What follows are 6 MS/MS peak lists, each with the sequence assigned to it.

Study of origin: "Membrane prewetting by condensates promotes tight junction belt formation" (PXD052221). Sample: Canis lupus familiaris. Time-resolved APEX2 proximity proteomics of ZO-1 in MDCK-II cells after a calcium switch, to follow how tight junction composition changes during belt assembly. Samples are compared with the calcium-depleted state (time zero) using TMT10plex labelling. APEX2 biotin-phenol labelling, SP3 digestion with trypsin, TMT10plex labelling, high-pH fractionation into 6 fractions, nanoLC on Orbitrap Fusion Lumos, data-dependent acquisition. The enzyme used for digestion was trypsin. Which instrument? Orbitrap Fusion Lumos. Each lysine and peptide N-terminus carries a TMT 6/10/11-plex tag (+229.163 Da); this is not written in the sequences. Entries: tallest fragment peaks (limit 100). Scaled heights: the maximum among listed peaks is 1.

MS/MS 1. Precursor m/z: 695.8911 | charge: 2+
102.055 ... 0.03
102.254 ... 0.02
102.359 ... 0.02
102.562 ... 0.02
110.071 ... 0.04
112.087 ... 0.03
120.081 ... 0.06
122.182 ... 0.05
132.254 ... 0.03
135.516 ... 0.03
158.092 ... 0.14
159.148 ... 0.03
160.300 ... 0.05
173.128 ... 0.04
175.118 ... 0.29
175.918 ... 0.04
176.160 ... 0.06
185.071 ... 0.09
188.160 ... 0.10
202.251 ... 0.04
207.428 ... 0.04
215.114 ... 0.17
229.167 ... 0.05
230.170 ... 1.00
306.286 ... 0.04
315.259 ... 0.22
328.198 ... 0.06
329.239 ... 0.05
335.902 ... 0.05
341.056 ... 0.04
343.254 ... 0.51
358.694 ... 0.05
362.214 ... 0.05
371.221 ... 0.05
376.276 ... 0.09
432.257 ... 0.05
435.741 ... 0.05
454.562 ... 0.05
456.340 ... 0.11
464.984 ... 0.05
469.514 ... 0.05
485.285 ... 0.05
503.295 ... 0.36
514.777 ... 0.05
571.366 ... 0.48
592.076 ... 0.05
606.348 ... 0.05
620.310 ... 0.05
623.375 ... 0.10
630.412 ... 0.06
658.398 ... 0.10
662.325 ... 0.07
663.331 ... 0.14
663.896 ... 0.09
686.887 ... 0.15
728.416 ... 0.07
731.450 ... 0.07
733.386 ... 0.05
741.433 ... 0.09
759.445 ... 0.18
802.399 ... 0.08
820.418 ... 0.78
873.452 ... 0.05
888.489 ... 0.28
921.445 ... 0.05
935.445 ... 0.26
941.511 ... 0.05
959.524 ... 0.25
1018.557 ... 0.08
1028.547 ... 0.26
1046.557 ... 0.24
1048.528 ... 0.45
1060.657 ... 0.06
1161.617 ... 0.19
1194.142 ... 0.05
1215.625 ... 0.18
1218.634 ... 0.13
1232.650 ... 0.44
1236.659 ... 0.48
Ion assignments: 175.118 is y1+ +R, 432.257 is y4+ +SLG, 503.295 is y5+ +A, 733.386 is y7+ +TE, 820.418 is y8+ +S, 935.445 is y9+ +D, 1048.528 is y10+ +L, 343.254 is b1+ +L, 456.340 is b2+ +L, 571.366 is b3+ +D, 658.398 is b4+ +S, 759.445 is b5+ +T, 888.489 is b6+ +E, 959.524 is b7+ +A, 1046.557 is b8+ +S, 158.092 is y1-NH3+, 215.114 is y2-NH3+, 328.198 is y3-NH3+, 485.285 is y5-H2O+, 802.399 is y8-H2O+, 741.433 is b5-H2O+, 941.511 is b7-H2O+, 1028.547 is b8-H2O+, 315.259 is a1+, 731.450 is a5+, 1018.557 is a8+, 686.887 is precursor-H2O++, 102.055 is immonium E, 112.087 is immonium R-NH3, 230.170 is cleaved tag
First choice: LLDSTEASLGR - very strong, 99%
Modifications: only the fixed ones
Precursor mass error: +0.7 ppm
Explained intensity: 64%

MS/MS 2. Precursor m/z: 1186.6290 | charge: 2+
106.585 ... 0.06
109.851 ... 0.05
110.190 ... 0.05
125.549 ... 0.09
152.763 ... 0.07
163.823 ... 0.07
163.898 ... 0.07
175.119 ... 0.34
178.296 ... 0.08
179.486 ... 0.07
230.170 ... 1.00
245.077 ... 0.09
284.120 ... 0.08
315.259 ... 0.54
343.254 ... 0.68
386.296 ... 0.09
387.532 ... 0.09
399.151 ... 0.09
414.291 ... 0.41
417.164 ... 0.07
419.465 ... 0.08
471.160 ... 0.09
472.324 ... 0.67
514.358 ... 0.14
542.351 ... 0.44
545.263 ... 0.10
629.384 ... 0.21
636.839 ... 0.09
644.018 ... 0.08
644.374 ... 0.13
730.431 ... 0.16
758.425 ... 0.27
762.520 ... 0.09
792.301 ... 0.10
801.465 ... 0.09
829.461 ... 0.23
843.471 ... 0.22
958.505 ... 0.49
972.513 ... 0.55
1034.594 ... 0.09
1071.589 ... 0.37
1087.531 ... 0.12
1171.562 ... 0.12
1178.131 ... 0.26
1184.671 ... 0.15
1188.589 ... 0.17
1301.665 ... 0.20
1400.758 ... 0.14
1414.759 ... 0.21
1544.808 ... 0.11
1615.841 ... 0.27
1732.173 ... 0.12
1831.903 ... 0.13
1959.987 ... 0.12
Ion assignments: 175.119 is y1+ +R, 472.324 is y4+ +LAL, 644.374 is y6+ +GD, 843.471 is y8+ +AQ, 972.513 is y9+ +E, 1087.531 is y10+ +D, 1188.589 is y11+ +T, 1301.665 is y12+ +I, 1414.759 is y13+ +L, 343.254 is b1+ +I, 414.291 is b2+ +A, 542.351 is b3+ +Q, 629.384 is b4+ +S, 758.425 is b5+ +E, 829.461 is b6+ +A, 958.505 is b7+ +E, 1071.589 is b8+ +L, 1184.671 is b9+ +I, 1400.758 is b11+ +TD, 1171.562 is y11-NH3+, 315.259 is a1+, 386.296 is a2+, 514.358 is a3+, 730.431 is a5+, 801.465 is a6+, 1178.131 is precursor-NH3++, 245.077 is int(DE), 417.164 is int(SEAE), 230.170 is cleaved tag
First choice: IAQSEAELITDEAQGDLALR - very strong, 99%
Modifications: only the fixed ones
Precursor mass error: +0.0 ppm
Explained intensity: 78%

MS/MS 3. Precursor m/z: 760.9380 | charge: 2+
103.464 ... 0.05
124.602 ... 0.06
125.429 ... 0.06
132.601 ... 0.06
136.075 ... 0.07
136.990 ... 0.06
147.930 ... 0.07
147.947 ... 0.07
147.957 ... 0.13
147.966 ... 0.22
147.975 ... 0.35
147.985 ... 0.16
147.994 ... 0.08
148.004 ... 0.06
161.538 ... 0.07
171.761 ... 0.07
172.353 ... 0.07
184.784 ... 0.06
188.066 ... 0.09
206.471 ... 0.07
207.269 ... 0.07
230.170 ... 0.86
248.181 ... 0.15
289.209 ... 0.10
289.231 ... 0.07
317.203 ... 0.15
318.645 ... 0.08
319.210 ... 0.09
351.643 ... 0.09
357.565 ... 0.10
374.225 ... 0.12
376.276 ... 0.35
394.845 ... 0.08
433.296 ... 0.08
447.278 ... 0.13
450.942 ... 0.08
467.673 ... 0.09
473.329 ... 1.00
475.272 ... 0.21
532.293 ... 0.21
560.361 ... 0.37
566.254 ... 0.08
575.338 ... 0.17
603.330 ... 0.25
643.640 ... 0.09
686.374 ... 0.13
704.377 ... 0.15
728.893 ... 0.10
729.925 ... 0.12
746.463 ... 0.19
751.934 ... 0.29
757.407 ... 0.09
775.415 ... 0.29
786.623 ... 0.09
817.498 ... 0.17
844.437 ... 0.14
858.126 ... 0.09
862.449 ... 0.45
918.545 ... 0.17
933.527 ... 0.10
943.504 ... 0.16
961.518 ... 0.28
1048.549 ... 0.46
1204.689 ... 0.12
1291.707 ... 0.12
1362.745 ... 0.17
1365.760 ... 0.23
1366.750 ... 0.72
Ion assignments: 376.276 is y1+ +K, 473.329 is y2+ +P, 560.361 is y3+ +S, 746.463 is y5+ +SV, 817.498 is y6+ +A, 918.545 is y7+ +T, 317.203 is b1+ +S, 374.225 is b2+ +G, 475.272 is b3+ +T, 532.293 is b4+ +G, 603.330 is b5+ +A, 704.377 is b6+ +T, 775.415 is b7+ +A, 862.449 is b8+ +S, 961.518 is b9+ +V, 1048.549 is b10+ +S, 686.374 is b6-H2O+, 757.407 is b7-H2O+, 844.437 is b8-H2O+, 943.504 is b9-H2O+, 289.209 is a1+, 447.278 is a3+, 575.338 is a5+, 933.527 is a9+, 751.934 is precursor-H2O++, 230.170 is cleaved tag
First choice: SGTGATASVSPK - very strong, 99%
Modifications: only the fixed ones
Precursor mass error: +0.2 ppm
Explained intensity: 59%

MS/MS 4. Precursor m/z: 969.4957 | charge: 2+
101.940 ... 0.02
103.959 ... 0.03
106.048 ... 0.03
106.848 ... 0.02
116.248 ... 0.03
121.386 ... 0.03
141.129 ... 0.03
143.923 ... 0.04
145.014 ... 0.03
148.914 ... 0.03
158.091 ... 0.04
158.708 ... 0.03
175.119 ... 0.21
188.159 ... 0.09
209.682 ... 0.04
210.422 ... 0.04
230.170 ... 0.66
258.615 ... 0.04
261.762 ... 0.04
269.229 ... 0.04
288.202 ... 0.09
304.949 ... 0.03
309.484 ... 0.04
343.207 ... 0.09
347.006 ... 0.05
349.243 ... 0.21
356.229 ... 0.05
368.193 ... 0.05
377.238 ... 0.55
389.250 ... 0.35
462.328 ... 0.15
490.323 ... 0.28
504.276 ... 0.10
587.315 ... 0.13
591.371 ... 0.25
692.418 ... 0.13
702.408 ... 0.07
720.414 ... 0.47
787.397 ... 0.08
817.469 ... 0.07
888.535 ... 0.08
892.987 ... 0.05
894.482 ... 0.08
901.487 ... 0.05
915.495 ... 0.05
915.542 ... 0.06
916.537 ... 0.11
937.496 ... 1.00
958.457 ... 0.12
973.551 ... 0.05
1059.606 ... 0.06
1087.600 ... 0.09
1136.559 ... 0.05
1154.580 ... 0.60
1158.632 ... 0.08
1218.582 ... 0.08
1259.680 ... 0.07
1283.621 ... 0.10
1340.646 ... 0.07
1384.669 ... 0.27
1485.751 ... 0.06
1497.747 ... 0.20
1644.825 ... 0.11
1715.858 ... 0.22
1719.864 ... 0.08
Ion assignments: 175.119 is y1+ +R, 288.202 is y2+ +L, 389.250 is y3+ +T, 504.276 is y4+ +D, 1218.582 is y11+, 377.238 is b1+ +F, 490.323 is b2+ +I, 591.371 is b3+ +T, 720.414 is b4+ +E, 817.469 is b5+ +P, 916.537 is b6+ +V, 973.551 is b7+ +G, 1087.600 is b8+ +N, 1158.632 is b9+ +A, 158.091 is y1-NH3+, 587.315 is y5-CH4SO+, 787.397 is y7-CH4SO+, 958.457 is y9-CH4SO+, 1154.580 is y11-CH4SO+, 1283.621 is y12-CH4SO+, 1384.669 is y13-CH4SO+, 1497.747 is y14-CH4SO+, 702.408 is b4-H2O+, 1485.751 is b12-CH4SO+, 349.243 is a1+, 462.328 is a2+, 692.418 is a4+, 888.535 is a6+, 1059.606 is a8+, 937.496 is precursor-CH4SO++, 368.193 is int(PVGN), 230.170 is cleaved tag
First choice: FITEPVGNAEM(+15.99)DTLR - very strong, 99%
Modifications: oxidation on M11
Precursor mass error: +0.1 ppm
Explained intensity: 79%

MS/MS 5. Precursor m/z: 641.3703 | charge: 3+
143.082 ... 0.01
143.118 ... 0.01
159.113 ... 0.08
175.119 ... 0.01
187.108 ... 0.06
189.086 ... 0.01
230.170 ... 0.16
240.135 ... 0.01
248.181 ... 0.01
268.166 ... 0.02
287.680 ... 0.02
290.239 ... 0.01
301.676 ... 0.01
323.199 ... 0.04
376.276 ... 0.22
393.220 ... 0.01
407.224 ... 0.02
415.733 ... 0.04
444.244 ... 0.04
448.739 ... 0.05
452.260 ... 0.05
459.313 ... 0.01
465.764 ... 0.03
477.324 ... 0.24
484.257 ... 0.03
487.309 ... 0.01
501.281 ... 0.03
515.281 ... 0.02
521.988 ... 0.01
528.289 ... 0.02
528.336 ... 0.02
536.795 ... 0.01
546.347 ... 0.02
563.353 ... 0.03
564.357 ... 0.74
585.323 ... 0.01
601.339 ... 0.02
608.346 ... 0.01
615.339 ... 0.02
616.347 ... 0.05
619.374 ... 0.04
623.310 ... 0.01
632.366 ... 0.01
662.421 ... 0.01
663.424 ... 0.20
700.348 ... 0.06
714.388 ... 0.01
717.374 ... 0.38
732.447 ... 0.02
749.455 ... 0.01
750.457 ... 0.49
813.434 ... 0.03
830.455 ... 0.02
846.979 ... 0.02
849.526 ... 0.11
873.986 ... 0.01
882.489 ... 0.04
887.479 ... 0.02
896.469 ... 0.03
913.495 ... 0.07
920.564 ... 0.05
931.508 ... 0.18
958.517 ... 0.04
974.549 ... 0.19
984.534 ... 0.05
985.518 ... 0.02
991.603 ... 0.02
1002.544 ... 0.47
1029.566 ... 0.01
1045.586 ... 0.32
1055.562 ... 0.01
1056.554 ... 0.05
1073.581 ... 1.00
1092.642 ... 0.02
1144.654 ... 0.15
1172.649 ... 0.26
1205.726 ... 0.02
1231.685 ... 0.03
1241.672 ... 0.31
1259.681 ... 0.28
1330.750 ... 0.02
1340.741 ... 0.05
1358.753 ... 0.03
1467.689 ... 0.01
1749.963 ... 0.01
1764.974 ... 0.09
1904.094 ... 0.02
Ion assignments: 376.276 is y1+ +K, 477.324 is y2+ +T, 564.357 is y3+ +S, 663.424 is y4+ +V, 750.457 is y5+ +S, 849.526 is y6+ +V, 920.564 is y7+ +A, 991.603 is y8+ +A, 1092.642 is y9+ +T, 1205.726 is y10+ +L, 301.676 is b3++ +SRE, 717.374 is b4+ +D, 830.455 is b5+ +L, 415.733 is b5++, 931.508 is b6+ +T, 1002.544 is b7+ +A, 1073.581 is b8+ +A, 1172.649 is b9+ +V, 1259.681 is b10+ +S, 1358.753 is b11+ +V, 459.313 is y2-H2O+, 546.347 is y3-H2O+, 732.447 is y5-H2O+, 585.323 is b3-NH3+, 700.348 is b4-NH3+, 813.434 is b5-NH3+, 407.224 is b5-NH3++, 913.495 is b6-H2O+, 984.534 is b7-H2O+, 985.518 is b7-NH3+, 1055.562 is b8-H2O+, 1056.554 is b8-NH3+, 528.289 is b8-H2O++, 1241.672 is b10-H2O+, 1340.741 is b11-H2O+, 714.388 is b12-H2O++, 974.549 is a7+, 1045.586 is a8+, 1144.654 is a9+, 1231.685 is a10+, 1330.750 is a11+, 143.082 is int(AA), 159.113 is int(VS-CO), 187.108 is int(VS), 189.086 is int(ST), 230.170 is cleaved tag
First choice: SREDLTAAVSVSTK - very strong, 99%
Modifications: only the fixed ones
Precursor mass error: +0.2 ppm
Explained intensity: 87%

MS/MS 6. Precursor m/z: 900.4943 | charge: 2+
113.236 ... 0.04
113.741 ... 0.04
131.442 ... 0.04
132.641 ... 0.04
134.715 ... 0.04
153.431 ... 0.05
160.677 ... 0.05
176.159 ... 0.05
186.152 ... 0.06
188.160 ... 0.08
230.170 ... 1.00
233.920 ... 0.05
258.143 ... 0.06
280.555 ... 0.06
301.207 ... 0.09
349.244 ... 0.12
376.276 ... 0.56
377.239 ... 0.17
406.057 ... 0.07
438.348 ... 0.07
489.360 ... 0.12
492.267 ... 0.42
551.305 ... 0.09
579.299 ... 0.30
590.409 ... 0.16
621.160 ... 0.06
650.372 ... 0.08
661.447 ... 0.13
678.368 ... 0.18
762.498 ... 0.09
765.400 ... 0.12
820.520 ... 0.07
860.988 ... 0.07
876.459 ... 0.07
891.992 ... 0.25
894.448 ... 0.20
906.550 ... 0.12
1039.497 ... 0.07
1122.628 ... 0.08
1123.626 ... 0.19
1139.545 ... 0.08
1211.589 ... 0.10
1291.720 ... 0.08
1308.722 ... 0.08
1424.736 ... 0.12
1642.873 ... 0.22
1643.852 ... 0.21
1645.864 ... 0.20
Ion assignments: 376.276 is y1+ +K, 489.360 is y2+ +L, 590.409 is y3+ +T, 661.447 is y4+ +A, 762.498 is y5+ +T, 906.550 is y7+ +SG, 1122.628 is y9+ +SE, 1308.722 is y11+ +SV, 377.239 is b1+ +F, 492.267 is b2+ +D, 579.299 is b3+ +S, 678.368 is b4+ +V, 765.400 is b5+ +S, 894.448 is b6+ +E, 1139.545 is b9+ +SGT, 349.244 is a1+, 551.305 is a3+, 650.372 is a4+, 891.992 is precursor-NH3++, 230.170 is cleaved tag
First choice: FDSVSESGTATLK - very strong, 99%
Modifications: only the fixed ones
Precursor mass error: +1.2 ppm
Explained intensity: 65%